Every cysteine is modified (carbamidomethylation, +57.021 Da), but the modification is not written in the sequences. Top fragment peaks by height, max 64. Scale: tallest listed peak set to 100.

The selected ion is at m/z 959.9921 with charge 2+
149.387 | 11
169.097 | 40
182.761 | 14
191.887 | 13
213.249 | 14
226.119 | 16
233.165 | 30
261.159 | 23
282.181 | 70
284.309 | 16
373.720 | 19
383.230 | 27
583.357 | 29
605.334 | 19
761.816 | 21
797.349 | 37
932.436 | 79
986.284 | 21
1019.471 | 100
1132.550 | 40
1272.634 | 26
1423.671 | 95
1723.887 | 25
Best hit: ITPAIYQISPQSTEENK
Match probability: 0.90
Lower-ranked matches: -
PTMs: none | Intensity explained: 63% | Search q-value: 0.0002 | Organism: Bdellovibrio bacteriovorus | Stretches of unproven order: I1-A4, Y6-Q7, P10-E15, N16-K17
Peak annotations: 261.159 [y2 +NK] | 932.436 [y8] | 1019.471 [y9 +S] | 1132.550 [y10 +I] | 1423.671 [y12 +YQ] | 383.230 [b4] | 169.097 [int PA] | 226.119 [int PQ] | 282.181 [int PAI]

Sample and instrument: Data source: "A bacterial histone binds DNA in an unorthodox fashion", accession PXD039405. Recorded for this sample: organism: Bdellovibrio bacteriovorus; material: cells; extract: whole cell extract; method: Q Exactive, HCD, 120 min gradient. Digestion of the proteins employed trypsin. These are HCD spectra.